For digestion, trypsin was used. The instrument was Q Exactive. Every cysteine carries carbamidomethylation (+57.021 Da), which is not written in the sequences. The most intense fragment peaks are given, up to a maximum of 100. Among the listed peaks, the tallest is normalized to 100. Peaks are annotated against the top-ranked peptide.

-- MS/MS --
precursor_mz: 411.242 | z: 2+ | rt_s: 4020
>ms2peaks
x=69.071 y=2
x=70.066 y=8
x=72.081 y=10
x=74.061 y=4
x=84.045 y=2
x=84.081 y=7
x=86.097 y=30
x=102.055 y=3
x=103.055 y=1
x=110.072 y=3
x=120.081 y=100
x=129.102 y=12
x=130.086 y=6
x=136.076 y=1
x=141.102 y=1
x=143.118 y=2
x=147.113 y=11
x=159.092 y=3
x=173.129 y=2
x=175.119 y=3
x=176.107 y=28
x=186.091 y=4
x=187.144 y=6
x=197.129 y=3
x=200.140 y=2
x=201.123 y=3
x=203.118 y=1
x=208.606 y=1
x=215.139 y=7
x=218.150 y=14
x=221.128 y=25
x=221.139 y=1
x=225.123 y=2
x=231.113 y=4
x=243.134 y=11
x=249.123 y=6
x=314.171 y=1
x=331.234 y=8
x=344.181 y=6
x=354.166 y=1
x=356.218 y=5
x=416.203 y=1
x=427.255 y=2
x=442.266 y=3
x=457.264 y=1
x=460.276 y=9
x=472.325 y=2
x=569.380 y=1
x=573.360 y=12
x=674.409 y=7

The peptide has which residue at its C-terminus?
Lysine, written K.

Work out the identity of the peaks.
147.113 -> y1 +K, 218.150 -> y2 +A, 331.234 -> y3 +L, 460.276 -> y4 +E, 573.360 -> y5 +I, 674.409 -> y6 +T, 249.123 -> b2 +FT, 129.102 -> y1-H2O, 130.086 -> y1-NH3, 200.140 -> y2-H2O, 201.123 -> y2-NH3, 442.266 -> y4-H2O, 231.113 -> b2-H2O, 221.128 -> a2, 187.144 -> int(TI-CO), 197.129 -> int(TI-H2O), 215.139 -> int(TI), 225.123 -> int(IE-H2O), 243.134 -> int(IE), 314.171 -> int(ELA), 344.181 -> int(TIE), 356.218 -> int(IEL), 427.255 -> int(IELA), 457.264 -> int(TIEL), 74.061 -> Imm-T, 84.045 -> Imm-E-H2O, 84.081 -> Imm-K-NH3, 86.097 -> Imm-L/I, 102.055 -> Imm-E, 120.081 -> Imm-F

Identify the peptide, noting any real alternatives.
FTIELAK (prob. 99%)

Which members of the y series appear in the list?
y1, y2, y3, y4, y5 and y6.

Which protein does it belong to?
Glutamate dehydrogenase 1, mitochondrial (LOC127361278, A0A8P4K0K0), residues 193 to 199 (shared; other genes: 1).